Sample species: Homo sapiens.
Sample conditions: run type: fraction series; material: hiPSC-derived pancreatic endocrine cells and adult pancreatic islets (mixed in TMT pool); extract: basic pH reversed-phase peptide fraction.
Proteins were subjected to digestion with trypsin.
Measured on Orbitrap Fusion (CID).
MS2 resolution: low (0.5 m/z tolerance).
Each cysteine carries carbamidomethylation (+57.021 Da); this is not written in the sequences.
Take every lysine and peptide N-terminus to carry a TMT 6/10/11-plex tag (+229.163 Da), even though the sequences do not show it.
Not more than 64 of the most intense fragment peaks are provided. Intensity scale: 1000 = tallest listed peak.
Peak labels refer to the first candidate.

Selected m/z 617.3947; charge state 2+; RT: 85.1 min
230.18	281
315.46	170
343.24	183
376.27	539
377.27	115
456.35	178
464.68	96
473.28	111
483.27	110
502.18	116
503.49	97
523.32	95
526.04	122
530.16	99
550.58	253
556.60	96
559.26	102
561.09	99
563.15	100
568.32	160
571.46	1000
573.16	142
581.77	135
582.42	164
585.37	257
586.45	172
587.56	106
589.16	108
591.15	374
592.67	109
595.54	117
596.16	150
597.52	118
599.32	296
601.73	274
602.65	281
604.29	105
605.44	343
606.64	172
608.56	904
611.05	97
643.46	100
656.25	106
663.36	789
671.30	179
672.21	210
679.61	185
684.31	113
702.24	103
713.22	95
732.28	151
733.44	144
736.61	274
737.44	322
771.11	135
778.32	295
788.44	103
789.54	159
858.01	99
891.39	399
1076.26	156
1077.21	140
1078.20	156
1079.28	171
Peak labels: y1 +K 376.27; y4 +LSS 663.36; y5 +D 778.32; y6 +I 891.39; b1 +L 343.24; b2 +I 456.35; b3 +D 571.46; b4 +L 684.31; precursor-H2O 2+ 608.56; y1 isotope 377.27
First choice: LIDLSSK (favoured, 80%) or LIDISSK (outside chance, 20%)
Observed mass: 1232.775 Da